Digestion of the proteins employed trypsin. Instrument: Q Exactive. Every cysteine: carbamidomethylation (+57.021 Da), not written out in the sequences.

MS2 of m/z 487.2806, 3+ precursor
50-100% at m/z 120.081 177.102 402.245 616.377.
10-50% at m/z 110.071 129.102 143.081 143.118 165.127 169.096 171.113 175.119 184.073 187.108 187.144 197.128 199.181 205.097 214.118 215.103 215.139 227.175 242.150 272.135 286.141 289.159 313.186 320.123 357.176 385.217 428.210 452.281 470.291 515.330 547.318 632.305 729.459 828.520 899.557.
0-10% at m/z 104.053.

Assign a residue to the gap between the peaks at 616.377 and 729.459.
Delta = 113.082; match: leucine or isoleucine (L/I) (residue mass 113.084).

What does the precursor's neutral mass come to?
The expression (m/z − 1.00728) × 3 evaluates to 1458.820 Da.

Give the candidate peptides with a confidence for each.
GFDVAAAVITILNR
Confidence in the match: 99%

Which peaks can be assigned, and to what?
* 175.119 = y1+
* 289.159 = y2+
* 402.245 = y3+
* 515.330 = y4+
* 616.377 = y5+
* 729.459 = y6+
* 828.520 = y7+
* 899.557 = y8+
* 205.097 = b2+
* 320.123 = b3+
* 632.305 = b7+
* 272.135 = y2-NH3+
* 385.217 = y3-NH3+
* 177.102 = a2+
* 143.081 = int(AA)
* 143.118 = int(VA-CO)
* 171.113 = int(VA)
* 187.108 = int(DV-CO)
* 187.144 = int(IT-CO)
* 197.128 = int(IT-H2O)
* 199.181 = int(IL-CO)
* 214.118 = int(AAA)
* 215.103 = int(DV)
* 215.139 = int(IT)
* 227.175 = int(IL)
* 242.150 = int(VAA)
* 286.141 = int(DVA)
* 313.186 = int(VAAA)
* 357.176 = int(DVAA)
* 120.081 = imm(F)